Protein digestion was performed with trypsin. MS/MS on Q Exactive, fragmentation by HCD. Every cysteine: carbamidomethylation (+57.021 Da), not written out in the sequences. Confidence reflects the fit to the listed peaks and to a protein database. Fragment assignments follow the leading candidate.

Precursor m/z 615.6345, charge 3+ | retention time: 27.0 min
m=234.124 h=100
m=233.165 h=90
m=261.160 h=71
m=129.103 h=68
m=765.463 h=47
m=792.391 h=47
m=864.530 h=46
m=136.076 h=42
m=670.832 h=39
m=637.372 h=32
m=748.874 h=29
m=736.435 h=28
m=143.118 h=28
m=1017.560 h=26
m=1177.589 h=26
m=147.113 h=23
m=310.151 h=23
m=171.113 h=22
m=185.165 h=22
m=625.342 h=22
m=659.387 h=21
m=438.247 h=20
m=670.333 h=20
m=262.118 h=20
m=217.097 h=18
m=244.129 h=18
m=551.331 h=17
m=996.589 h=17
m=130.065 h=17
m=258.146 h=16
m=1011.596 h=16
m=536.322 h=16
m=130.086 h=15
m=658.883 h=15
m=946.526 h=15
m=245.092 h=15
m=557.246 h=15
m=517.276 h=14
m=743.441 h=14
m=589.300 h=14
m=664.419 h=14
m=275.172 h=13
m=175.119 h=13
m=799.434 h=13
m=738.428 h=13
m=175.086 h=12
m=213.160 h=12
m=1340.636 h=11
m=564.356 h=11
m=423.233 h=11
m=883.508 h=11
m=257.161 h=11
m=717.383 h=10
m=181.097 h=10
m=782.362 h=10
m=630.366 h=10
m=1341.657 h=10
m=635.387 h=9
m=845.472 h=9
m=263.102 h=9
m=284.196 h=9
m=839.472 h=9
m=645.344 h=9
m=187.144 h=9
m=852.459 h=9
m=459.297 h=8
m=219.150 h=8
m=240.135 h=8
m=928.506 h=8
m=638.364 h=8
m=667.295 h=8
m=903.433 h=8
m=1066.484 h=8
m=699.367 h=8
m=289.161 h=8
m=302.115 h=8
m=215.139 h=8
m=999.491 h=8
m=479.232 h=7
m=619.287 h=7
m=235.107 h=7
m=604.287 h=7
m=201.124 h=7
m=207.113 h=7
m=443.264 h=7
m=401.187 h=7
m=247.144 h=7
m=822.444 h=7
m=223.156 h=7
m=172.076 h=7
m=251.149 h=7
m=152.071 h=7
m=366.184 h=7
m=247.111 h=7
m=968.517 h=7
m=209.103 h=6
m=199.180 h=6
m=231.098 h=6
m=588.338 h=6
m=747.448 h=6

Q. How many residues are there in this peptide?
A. The peptide is 16 residues long.

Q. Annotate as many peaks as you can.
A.
y1: 147.113
y2: 275.172
y4: 459.297
y5: 588.338
y6: 717.383
y7: 845.472
y7++: 423.233
y8: 946.526
y9: 1017.560
y10: 1177.589
y10++: 589.300
y11: 1340.636
y11++: 670.832
y13++: 748.874
y14++: 792.391
b2: 262.118
y1-H2O: 129.103
y1-NH3: 130.086
y2-H2O: 257.161
y2-NH3: 258.146
y6-H2O: 699.367
y8-H2O: 928.506
b2-NH3: 245.092
a2: 234.124
int(SGV): 244.129
Y immonium: 136.076

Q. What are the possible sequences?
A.
1) NFSGVYCATKEEALQK, 0.99

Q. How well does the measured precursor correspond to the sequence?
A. The error is +2.3 ppm relative to the theoretical m/z of 615.6331.

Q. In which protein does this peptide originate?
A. LUD domain-containing protein (ANACAC_01361, B0MCR9, Anaerostipes caccae), residues 22 to 37.